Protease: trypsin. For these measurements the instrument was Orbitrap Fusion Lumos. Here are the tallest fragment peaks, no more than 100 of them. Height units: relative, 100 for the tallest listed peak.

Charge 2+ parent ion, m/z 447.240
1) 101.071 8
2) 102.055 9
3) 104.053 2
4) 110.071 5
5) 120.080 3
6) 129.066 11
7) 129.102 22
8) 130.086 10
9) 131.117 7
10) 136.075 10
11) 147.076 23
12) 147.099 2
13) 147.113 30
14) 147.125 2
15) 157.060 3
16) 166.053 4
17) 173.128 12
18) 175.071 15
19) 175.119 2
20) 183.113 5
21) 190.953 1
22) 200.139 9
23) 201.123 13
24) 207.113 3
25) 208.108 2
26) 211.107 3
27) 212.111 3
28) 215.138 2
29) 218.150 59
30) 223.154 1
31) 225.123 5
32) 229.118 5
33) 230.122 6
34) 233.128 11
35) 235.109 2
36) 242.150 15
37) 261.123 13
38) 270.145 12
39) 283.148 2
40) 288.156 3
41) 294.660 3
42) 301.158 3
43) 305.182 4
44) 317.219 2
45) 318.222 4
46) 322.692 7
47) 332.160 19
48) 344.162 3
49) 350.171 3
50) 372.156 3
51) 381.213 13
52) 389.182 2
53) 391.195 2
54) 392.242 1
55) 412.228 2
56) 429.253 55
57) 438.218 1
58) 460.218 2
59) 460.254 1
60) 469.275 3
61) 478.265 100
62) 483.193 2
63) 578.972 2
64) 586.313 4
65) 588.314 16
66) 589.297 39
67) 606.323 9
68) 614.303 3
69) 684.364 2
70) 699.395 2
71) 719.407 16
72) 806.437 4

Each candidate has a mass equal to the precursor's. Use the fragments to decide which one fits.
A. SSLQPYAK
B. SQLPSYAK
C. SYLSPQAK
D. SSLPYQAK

Pick A, SSLQPYAK.

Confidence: 0.99
Peak labels: 101.071 (Q immonium), 129.102 (y(1)-H2O), 130.086 (y(1)-NH3), 136.075 (Y immonium), 147.076 (a(2)), 147.113 (y(1)), 157.060 (b(2)-H2O), 175.071 (b(2)), 200.139 (y(2)-H2O), 201.123 (y(2)-NH3), 207.113 (int YA-CO), 218.150 (y(2)), 233.128 (int PY-CO), 235.109 (int YA), 242.150 (int LQ), 261.123 (int PY), 270.145 (b(3)-H2O), 288.156 (b(3)), 332.160 (int PYA), 381.213 (y(3)), 389.182 (int QPY), 460.218 (int QPYA), 460.254 (y(4)-H2O), 478.265 (y(4)), 589.297 (y(5)-NH3), 606.323 (y(5)), 719.407 (y(6)), 806.437 (y(7))